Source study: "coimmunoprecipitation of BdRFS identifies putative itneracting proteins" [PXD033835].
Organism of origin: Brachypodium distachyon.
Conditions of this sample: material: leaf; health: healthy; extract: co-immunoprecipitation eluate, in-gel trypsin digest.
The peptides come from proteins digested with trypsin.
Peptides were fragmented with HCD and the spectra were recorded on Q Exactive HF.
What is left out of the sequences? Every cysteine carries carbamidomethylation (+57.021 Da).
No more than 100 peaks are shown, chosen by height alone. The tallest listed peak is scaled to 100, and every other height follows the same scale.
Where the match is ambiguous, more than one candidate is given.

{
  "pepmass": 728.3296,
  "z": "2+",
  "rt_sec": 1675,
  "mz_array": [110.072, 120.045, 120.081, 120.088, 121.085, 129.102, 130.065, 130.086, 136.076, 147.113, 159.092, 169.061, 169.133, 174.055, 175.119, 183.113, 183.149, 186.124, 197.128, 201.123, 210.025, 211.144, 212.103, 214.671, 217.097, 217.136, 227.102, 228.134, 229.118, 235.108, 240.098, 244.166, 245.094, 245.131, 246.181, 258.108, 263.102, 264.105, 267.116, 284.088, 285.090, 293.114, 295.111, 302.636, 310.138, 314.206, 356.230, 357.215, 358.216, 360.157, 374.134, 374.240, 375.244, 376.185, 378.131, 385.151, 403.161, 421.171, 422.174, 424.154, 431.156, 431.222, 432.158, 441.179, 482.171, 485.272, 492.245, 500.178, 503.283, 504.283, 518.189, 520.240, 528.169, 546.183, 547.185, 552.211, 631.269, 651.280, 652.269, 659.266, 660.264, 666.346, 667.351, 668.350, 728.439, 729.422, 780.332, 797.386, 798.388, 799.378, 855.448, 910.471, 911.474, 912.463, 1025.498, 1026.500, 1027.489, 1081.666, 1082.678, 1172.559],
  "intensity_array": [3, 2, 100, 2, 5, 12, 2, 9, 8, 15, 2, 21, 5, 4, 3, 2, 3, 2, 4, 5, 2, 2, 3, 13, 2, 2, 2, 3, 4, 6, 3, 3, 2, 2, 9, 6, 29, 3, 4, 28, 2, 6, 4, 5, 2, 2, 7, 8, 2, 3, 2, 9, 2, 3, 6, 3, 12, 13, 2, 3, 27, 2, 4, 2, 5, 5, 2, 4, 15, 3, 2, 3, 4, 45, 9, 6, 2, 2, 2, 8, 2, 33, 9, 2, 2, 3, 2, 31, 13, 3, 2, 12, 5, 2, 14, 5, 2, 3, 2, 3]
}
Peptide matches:
1) AN[-17.0265]DFDLMYEQVK (prob. 75%)
Labelled peaks: 120.081 -> immonium F, 546.183 -> b5, 666.346 -> y5, 797.386 -> y6, 263.102 -> int(DF), 284.088 -> b3, 431.156 -> b4, 169.061 -> b2, 147.113 -> y1, 503.283 -> y4, 1025.498 -> y8, 421.171 -> int(YEQ), 798.388 -> y6 13C, 129.102 -> y1-H2O, 910.471 -> y7, 403.161 -> a4, 246.181 -> y2, 547.185 -> b5 13C, 130.086 -> y1-NH3, 667.351 -> y5 13C, 374.240 -> y3, 659.266 -> b6, 357.215 -> y3-NH3, 136.076 -> immonium Y, 356.230 -> y3-H2O, 235.108 -> int(DF-CO), 378.131 -> int(DFD), 258.108 -> int(EQ), 293.114 -> int(YE), 552.211 -> int(MYEQ), 911.474 -> y7 13C, 121.085 -> immonium F 13C, 201.123 -> int(DL-CO), 485.272 -> y4-H2O, 1026.500 -> y8 13C, 432.158 -> b4 13C, 528.169 -> b5-H2O, 229.118 -> int(DL), 267.116 -> int(MY-CO), 295.111 -> int(MY), 240.098 -> int(EQ-H2O), 264.105 -> int(DF) 13C, 520.240 -> int(YEQV), 376.185 -> int(FDL), 228.134 -> int(QV), 504.283 -> y4 13C, 424.154 -> int(MYE), 1172.559 -> y9, 360.157 -> int(DLM), 422.174 -> int(YEQ) 13C, 285.090 -> b3 13C, 660.264 -> b6 13C, 375.244 -> y3 13C, 358.216 -> y3-NH3 13C, 668.350 -> y5 13C2, 217.136 -> int(LM-CO), 631.269 -> a6, 245.131 -> int(LM), 518.189 -> a5